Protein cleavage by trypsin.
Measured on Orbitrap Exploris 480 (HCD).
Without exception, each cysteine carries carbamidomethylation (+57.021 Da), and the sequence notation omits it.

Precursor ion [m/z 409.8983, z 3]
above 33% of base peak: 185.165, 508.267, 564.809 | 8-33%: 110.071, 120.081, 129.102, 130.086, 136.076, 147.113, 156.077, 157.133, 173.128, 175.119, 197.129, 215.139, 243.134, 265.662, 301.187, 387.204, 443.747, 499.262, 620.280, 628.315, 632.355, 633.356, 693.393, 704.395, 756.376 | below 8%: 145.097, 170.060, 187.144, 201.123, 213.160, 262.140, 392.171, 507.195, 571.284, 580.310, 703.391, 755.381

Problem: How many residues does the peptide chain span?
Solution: Residues: 10.

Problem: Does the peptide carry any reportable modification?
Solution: None to report.

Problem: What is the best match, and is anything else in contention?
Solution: VIEIQDAQRR 0.99

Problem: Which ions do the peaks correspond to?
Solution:
175.119 y1
185.165 a2
213.160 b2
215.139 internal IE-CO
243.134 internal IE
265.662 y4²⁺
387.204 y6²⁺
443.747 y7²⁺
499.262 y8-H2O²⁺
508.267 y8²⁺
564.809 y9²⁺
628.315 y5-NH3
756.376 y6-NH3